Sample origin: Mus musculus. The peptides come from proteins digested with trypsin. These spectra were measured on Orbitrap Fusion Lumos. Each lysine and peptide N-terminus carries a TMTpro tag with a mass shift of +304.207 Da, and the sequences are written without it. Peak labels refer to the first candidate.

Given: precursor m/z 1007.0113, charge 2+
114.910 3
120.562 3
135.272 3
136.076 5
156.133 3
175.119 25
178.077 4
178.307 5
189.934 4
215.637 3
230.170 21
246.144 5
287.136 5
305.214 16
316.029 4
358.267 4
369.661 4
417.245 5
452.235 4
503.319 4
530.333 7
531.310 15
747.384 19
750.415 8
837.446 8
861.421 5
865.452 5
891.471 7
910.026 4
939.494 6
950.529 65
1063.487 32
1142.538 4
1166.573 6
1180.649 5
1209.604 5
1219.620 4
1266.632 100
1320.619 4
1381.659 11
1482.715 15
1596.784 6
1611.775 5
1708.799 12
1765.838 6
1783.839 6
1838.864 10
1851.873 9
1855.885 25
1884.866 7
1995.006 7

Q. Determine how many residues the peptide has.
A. 16 residues long.

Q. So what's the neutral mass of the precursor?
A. The calculation (m/z − 1.00728) × 2 returns 2012.008 Da.

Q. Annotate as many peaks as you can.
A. 175.119 [y1] | 417.245 [y3] | 530.333 [y4] | 750.415 [y6] | 837.446 [y7] | 950.529 [y8] | 1209.604 [y11] | 1266.632 [y12] | 1381.659 [y13] | 1482.715 [y14] | 531.310 [b2] | 747.384 [b4] | 861.421 [b6] | 1063.487 [b8] | 1320.619 [b11] | 1596.784 [b13] | 287.136 [y2-NH3] | 503.319 [a2] | 136.076 [Y immonium] | 305.214 [tag ion]

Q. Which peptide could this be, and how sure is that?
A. PETDGGSDISGYIIER
Confidence: 99%
Lower-ranked matches: n/a

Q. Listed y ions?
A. y1, y3, y4, y6, y7, y8, y11, y12, y13 and y14.

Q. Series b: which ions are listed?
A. b2, b4, b6, b8, b11 and b13.

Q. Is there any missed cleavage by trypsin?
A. The peptide contains none.

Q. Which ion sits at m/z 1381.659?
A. You are looking at y13 at m/z 1381.659, which corresponds to the last 13 residues (DGGSDISGYIIER), charge 1+.